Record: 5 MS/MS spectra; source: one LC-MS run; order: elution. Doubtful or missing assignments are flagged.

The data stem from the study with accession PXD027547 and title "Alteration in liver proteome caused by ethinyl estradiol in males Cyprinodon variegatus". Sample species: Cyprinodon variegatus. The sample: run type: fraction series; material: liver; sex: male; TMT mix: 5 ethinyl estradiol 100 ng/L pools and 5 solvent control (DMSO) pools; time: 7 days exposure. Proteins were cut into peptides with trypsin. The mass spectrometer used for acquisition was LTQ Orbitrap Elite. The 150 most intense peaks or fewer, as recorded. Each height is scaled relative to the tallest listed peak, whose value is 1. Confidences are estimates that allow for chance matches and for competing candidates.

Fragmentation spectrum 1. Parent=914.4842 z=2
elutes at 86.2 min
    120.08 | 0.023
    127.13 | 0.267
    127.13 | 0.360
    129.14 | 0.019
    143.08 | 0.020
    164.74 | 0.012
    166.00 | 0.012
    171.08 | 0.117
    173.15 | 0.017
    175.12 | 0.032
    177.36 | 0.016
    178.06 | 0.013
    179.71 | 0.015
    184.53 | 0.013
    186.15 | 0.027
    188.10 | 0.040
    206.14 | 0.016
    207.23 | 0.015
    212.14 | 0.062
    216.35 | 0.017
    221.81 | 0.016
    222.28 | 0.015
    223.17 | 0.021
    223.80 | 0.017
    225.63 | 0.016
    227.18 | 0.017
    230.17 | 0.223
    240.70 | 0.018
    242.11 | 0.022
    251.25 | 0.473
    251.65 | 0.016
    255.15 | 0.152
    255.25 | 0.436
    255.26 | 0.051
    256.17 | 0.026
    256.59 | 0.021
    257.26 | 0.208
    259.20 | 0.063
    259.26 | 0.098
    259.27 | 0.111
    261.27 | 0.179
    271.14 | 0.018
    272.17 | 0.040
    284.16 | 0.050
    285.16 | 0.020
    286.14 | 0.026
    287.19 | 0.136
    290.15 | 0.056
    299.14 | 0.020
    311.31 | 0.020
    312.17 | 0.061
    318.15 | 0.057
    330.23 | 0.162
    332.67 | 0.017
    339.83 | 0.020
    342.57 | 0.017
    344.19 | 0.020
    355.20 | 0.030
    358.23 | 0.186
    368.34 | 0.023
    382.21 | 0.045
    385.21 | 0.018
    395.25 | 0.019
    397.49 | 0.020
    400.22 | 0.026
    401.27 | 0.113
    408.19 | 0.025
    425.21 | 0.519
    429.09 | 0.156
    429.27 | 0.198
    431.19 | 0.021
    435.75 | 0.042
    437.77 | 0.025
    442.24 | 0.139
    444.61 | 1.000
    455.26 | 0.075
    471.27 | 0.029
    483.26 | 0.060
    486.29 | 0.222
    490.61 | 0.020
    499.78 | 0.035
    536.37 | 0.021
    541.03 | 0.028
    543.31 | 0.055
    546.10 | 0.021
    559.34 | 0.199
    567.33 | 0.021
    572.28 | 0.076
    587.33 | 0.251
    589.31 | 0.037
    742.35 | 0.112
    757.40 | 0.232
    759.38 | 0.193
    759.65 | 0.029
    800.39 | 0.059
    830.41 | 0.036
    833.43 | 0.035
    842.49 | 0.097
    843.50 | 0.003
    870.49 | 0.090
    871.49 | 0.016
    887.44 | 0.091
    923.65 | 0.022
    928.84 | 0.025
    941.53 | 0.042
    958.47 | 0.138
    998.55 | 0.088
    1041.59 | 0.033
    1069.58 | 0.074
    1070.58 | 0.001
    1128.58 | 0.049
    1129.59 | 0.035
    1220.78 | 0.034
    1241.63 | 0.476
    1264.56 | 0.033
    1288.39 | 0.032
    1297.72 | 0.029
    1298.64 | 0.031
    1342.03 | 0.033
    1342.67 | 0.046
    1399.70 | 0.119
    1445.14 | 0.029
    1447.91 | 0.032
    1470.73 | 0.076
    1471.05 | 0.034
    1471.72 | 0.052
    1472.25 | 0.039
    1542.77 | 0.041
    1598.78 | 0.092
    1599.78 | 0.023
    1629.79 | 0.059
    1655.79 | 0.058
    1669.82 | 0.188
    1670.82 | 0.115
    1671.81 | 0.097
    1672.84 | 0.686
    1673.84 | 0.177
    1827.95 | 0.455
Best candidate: [+229.1629]-GAAGTP[+15.9949]GIAGAP[+15.9949]GFP[+15.9949]GPR, 75%
Annotated peaks: y1 at 175.12, y2 at 272.17, y4 at 442.24, y5 at 589.31, y7 at 759.38, y8 at 830.41, y9 at 887.44, y10 at 958.47, y12 at 1128.58, y13 at 1241.63, y14 at 1342.67, y15 at 1399.70, y16 at 1470.73, b1 at 287.19, b2 at 358.23, b3 at 429.27, b4 at 486.29, b5 at 587.33, b7 at 757.40, b8 at 870.49, b9 at 941.53, b10 at 998.55, b11 at 1069.58, y2-NH3 at 255.15, y3-NH3 at 312.17, y4-NH3 at 425.21, y5-NH3 at 572.28, y7-NH3 at 742.35, a1 at 259.20, a2 at 330.23, a3 at 401.27, a5 at 559.34, a8 at 842.49, a11 at 1041.59, p at 1827.95, internal GAP[+15.9949] at 242.11, internal P[+15.9949]GI at 284.16, internal GAP[+15.9949]G at 299.14, internal P[+15.9949]GF at 318.15, internal P[+15.9949]GIA at 355.20, internal TP[+15.9949]GI at 385.21, internal P[+15.9949]GFP[+15.9949] at 431.19, internal P[+15.9949]GIAGA at 483.26, imm. F at 120.08, tag ion at 230.17, reporter ion at 127.13, reporter ion at 127.13, reporter ion at 129.14, a8 M+1 at 843.50, b8 M+1 at 871.49, b11 M+1 at 1070.58, y16 M+1 at 1471.72

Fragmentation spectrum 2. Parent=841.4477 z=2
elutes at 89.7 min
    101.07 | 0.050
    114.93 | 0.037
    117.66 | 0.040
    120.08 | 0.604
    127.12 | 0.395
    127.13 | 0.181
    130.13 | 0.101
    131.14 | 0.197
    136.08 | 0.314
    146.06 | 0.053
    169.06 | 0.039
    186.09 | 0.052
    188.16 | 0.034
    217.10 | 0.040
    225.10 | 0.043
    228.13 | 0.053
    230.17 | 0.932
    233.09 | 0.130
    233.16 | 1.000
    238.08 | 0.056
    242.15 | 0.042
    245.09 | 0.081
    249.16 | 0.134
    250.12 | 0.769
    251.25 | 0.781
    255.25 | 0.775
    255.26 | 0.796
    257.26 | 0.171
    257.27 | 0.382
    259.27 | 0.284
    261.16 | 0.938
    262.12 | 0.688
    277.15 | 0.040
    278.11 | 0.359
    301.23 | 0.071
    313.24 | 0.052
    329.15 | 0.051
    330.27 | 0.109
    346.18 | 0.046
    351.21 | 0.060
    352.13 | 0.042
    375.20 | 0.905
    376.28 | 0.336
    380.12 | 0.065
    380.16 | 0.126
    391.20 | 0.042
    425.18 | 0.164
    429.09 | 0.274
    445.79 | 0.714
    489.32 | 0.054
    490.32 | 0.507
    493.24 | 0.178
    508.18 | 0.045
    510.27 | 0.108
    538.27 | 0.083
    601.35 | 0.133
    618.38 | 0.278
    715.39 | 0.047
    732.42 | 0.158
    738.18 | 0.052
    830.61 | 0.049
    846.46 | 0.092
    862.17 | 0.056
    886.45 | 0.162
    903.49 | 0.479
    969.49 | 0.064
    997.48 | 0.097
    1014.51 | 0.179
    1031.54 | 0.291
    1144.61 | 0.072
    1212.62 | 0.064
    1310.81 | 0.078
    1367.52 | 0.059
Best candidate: LFNYIQGNNQNK[+229.1629], 99%
Elemental formula: C72[13C]4H117N20[15N]O22
Precursor mass error: +1.3 ppm
Matched intensity: 63%
Species: Cyprinodon variegatus
Annotated peaks: y1 at 376.28, y2 at 490.32, y3 at 618.38, y4 at 732.42, y5 at 846.46, y6 at 903.49, y7 at 1031.54, b2 at 261.16, b3 at 375.20, b4 at 538.27, y3-NH3 at 601.35, y4-NH3 at 715.39, y6-NH3 at 886.45, y7-NH3 at 1014.51, a2 at 233.16, a4 at 510.27, internal QG at 186.09, internal IQ at 242.15, internal YI-CO at 249.16, internal NY-CO at 250.12, internal FN at 262.12, internal YI at 277.15, internal NY at 278.11, internal NYI at 391.20, internal FNY at 425.18, imm. Q at 101.07, imm. F at 120.08, imm. Y at 136.08, tag ion at 230.17, reporter ion at 127.12, reporter ion at 127.13, reporter ion at 130.13, reporter ion at 131.14

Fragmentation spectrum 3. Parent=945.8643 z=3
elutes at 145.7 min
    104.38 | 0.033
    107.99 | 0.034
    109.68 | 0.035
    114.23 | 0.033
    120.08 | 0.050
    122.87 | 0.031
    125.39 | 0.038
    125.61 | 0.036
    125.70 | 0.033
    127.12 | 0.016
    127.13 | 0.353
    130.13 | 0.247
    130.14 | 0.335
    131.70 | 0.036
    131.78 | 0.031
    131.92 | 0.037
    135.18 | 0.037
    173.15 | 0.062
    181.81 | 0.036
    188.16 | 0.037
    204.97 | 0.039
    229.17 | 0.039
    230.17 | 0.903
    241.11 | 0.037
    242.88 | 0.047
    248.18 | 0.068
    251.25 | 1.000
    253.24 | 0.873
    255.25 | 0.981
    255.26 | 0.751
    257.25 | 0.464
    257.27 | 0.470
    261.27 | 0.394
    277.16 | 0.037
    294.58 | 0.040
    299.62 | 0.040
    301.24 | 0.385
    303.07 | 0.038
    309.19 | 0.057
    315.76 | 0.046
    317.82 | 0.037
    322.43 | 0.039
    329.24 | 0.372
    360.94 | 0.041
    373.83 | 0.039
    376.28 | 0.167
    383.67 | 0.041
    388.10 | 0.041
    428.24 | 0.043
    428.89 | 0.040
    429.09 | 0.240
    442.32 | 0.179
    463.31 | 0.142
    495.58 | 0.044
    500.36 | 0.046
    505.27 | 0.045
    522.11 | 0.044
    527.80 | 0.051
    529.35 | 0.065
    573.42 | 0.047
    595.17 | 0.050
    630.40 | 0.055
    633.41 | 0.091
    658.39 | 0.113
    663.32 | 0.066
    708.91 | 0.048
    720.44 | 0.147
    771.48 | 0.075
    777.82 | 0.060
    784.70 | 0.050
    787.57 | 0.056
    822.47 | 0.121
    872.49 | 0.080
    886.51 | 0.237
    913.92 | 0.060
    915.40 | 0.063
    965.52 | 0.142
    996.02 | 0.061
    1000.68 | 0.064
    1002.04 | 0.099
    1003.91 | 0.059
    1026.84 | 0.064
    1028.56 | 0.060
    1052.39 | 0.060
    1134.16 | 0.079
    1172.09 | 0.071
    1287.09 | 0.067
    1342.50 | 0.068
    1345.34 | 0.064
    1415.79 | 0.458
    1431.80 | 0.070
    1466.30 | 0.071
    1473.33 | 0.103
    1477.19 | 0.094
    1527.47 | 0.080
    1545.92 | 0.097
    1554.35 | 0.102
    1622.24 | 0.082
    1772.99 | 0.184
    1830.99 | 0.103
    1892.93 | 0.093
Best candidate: [+229.1629]-VISELN[+0.9840]GK[+229.1629]DINEVMNSGLSK[+229.1629], 85%
Elemental formula: C114[13C]12H214N27[15N]3O40S
Precursor mass error: +1.5 ppm
Matched intensity: 29%
Species: Cyprinodon variegatus
Annotated peaks: y1 at 376.28, y2 at 463.31, y4 at 633.41, y5 at 720.44, y7 at 965.52, b1 at 329.24, b2 at 442.32, b3 at 529.35, b4 at 658.39, b5 at 771.48, b6 at 886.51, a1 at 301.24, a4 at 630.40, tag ion at 230.17, reporter ion at 127.12, reporter ion at 127.13, reporter ion at 130.13, reporter ion at 130.14

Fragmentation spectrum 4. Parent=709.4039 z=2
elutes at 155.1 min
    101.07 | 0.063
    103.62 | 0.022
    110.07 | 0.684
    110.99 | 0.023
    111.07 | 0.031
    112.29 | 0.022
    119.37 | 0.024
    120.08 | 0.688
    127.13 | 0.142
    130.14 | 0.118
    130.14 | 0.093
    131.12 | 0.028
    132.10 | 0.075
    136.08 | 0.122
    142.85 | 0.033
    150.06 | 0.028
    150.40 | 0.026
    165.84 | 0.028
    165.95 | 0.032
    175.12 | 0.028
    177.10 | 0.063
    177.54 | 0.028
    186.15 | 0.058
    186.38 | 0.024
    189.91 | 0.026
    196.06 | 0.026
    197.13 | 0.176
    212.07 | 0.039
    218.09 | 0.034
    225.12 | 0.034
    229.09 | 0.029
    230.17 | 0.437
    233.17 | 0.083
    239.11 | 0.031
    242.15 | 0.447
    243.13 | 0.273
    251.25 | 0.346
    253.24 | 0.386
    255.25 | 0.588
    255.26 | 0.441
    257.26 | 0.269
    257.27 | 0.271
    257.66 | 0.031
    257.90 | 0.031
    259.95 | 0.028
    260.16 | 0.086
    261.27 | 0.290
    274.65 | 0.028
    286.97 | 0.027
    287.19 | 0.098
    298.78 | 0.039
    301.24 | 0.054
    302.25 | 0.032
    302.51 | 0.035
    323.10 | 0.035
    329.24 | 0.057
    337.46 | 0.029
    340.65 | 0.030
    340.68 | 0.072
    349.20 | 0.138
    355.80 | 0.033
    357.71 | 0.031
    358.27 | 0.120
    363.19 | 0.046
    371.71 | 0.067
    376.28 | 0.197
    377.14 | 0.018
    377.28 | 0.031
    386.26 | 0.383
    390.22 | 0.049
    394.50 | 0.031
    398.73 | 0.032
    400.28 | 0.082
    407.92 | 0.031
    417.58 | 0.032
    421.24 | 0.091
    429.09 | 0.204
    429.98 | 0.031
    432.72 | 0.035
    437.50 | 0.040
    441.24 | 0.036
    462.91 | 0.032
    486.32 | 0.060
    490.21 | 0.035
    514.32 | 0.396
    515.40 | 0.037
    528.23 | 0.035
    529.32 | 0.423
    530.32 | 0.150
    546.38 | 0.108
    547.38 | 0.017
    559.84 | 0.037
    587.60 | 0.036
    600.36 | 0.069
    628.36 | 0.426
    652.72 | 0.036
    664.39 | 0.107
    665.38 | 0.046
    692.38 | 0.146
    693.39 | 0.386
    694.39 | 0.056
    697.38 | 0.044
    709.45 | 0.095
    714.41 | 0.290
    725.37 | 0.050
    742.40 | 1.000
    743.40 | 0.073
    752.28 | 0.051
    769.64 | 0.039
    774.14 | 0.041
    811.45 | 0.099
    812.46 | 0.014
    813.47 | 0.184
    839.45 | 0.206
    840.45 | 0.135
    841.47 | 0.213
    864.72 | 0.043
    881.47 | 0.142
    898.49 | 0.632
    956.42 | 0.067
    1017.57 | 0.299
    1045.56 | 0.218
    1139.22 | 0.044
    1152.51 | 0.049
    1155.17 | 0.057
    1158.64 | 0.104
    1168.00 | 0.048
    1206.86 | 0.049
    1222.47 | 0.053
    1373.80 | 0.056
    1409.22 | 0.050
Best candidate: [+229.1629]-GVQNNVGFIQL, 99%
Elemental formula: C61[13C]4H105N16[15N]O18
Precursor mass error: +0.3 ppm
Matched intensity: 44%
Species: Cyprinodon variegatus
Annotated peaks: y1 at 132.10, y2 at 260.16, b1 at 287.19, b2 at 386.26, b3 at 514.32, b4 at 628.36, b5 at 742.40, b6 at 841.47, b7 at 898.49, b8 at 1045.56, b9 at 1158.64, y2-H2O at 242.15, y2-NH3 at 243.13, b5-NH3 at 725.37, b7-NH3 at 881.47, a2 at 358.27, a3 at 486.32, a4 at 600.36, a5 at 714.41, a6 at 813.47, a8 at 1017.57, imm. Q at 101.07, imm. F at 120.08, tag ion at 230.17, reporter ion at 127.13, reporter ion at 130.14, reporter ion at 130.14

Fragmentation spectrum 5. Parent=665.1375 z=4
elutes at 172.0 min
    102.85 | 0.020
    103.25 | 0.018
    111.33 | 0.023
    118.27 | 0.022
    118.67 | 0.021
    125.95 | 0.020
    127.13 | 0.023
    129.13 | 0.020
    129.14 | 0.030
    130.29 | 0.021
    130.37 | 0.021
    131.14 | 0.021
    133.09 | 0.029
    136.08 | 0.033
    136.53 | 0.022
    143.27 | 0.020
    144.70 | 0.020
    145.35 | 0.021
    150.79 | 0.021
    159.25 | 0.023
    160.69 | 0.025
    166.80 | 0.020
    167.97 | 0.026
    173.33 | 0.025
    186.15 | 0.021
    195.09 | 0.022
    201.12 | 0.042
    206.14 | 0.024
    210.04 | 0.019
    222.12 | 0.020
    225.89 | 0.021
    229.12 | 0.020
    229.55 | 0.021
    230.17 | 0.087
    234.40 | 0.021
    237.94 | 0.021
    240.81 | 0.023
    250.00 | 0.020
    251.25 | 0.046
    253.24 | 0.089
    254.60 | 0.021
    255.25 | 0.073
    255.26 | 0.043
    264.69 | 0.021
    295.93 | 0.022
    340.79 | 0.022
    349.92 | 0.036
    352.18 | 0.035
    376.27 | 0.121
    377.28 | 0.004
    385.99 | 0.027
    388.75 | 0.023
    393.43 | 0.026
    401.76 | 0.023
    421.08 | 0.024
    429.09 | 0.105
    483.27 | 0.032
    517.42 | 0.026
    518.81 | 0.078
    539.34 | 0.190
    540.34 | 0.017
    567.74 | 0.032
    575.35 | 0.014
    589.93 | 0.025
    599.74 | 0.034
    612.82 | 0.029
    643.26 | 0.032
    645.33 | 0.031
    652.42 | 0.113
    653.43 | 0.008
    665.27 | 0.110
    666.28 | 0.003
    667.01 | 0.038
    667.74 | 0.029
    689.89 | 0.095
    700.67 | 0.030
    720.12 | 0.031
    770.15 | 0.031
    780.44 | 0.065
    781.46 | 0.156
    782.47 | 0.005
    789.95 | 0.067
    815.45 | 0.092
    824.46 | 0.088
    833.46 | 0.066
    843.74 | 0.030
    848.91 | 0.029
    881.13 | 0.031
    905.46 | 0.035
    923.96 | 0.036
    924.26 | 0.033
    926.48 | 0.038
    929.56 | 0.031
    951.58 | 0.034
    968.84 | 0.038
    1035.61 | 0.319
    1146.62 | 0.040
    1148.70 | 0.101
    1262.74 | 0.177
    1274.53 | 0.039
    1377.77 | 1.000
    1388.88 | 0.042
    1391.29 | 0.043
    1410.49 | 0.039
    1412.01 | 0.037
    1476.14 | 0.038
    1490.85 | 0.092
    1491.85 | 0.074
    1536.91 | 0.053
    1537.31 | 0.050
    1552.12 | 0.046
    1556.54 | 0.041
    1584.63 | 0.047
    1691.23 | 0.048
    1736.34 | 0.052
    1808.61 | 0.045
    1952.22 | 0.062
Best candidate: [+229.1629]-AARPPVVDINDLSSLVEIYK[+229.1629], 90%
Elemental formula: C115[13C]8H203N27[15N]2O35
Precursor mass error: +0.1 ppm
Matched intensity: 46%
Annotated peaks: y1 at 376.27, y2 at 539.34, y3 at 652.42, y4 at 781.46, b8 at 1035.61, b9 at 1148.70, b10 at 1262.74, b11 at 1377.77, b12 at 1490.85, y10-NH3++ at 689.89, b13-H2O++ at 780.44, internal LS at 201.12, internal DI at 229.12, imm. Y at 136.08, tag ion at 230.17, reporter ion at 127.13, reporter ion at 129.13, reporter ion at 129.14, reporter ion at 131.14, y1 M+1 at 377.28, y2 M+1 at 540.34, y3 M+1 at 653.43, b12 M+1 at 1491.85